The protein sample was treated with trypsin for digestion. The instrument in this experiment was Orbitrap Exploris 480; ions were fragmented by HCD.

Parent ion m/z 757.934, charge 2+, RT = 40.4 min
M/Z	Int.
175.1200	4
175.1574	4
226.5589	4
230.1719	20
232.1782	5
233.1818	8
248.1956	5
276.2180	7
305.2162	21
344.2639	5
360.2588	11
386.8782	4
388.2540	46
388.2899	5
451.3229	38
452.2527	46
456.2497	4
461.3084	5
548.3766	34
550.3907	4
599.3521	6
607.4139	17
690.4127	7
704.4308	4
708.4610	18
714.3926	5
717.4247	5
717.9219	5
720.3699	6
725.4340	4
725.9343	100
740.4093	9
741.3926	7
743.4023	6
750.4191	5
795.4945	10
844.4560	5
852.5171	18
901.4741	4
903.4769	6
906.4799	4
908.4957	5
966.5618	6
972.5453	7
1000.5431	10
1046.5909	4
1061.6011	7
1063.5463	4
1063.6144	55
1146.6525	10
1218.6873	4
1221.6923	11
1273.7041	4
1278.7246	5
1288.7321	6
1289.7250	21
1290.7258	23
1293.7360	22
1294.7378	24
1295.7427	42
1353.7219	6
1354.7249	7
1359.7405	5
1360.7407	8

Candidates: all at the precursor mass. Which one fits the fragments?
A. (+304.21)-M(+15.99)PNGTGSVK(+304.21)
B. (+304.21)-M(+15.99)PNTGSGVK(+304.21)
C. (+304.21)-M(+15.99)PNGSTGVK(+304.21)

C, peptide (+304.21)-M(+15.99)PNGSTGVK(+304.21).

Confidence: confident, 99%
What each peak is:
* 305.2162 = cleaved tag
* 451.3229 = y1
* 452.2527 = b1
* 550.3907 = y2
* 599.3521 = b3-CH4SO
* 607.4139 = y3
* 708.4610 = y4
* 720.3699 = b4
* 725.9343 = parent-CH4SO++
* 743.4023 = b5-CH4SO
* 795.4945 = y5
* 844.4560 = b6-CH4SO
* 852.5171 = y6
* 901.4741 = b7-CH4SO
* 966.5618 = y7
* 1000.5431 = b8-CH4SO
* 1046.5909 = y8-NH3
* 1063.6144 = y8